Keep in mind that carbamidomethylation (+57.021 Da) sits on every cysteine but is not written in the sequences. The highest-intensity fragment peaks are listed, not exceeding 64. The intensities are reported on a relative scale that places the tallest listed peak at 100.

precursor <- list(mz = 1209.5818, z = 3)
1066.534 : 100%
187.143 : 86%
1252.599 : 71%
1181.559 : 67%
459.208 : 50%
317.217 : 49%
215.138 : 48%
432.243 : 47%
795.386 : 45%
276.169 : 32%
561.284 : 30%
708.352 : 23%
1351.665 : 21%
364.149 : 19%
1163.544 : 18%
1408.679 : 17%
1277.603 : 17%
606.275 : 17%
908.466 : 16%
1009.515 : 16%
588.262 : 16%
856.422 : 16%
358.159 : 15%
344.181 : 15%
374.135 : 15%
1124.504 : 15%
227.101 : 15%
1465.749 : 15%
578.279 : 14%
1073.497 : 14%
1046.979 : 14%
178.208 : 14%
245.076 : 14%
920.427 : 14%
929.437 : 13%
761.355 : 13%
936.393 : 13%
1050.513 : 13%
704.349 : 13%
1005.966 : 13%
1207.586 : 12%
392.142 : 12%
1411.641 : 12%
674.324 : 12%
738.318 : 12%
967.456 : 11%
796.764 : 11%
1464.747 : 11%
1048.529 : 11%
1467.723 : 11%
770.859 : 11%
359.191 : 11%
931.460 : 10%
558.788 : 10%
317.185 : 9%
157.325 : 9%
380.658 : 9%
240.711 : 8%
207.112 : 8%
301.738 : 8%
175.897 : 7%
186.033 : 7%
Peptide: TLEDFKPEM[+15.9949]VAGHSLGEFSALVAN[+0.9840]GTLSFEDGLK
Match probability: 95%
Mods: oxidation on M9 and deamidation on N24 | Molecular formula: C161H248N38O55S | Bonds covered: 18 of 33 | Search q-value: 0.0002 | Protein's organism: Flavobacterium johnsoniae | Observed mass: 3625.724 Da | Order not shown by the fragments: T1-L2, K6-A11, G12-E17, F18-A20, G32-K34
Identified fragments:
187.143	a2
215.138	b2
227.101	internal PE
245.076	internal ED
276.169	internal FK
317.217	y3
344.181	b3
358.159	internal LED
359.191	internal GTLS
364.149	internal EFS
374.135	internal PEM[+15.9949]
392.142	internal EDF
432.243	y4
459.208	b4
561.284	y5
578.279	a5
588.262	b5-H2O
606.275	b5
708.352	y6
770.859	b14-H2O++
795.386	y7
908.466	y8
920.427	b17-H2O++
929.437	b17++
1009.515	y9
1048.529	y10-H2O
1066.534	y10
1073.497	b20-NH3++
1163.544	y11-H2O
1181.559	y11
1252.599	y12
1277.603	b11
1351.665	y13
1464.747	y14
1465.749	y14 M+1

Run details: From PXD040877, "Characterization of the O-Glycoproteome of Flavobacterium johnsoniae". Sampled organism(s): Flavobacterium johnsoniae UW101. Experimental condition: strain: UW101; material: soluble fraction; extract: SDS-PAGE gel bands, trypsin digest. Protease: trypsin. The spectra were recorded on Orbitrap Fusion Lumos.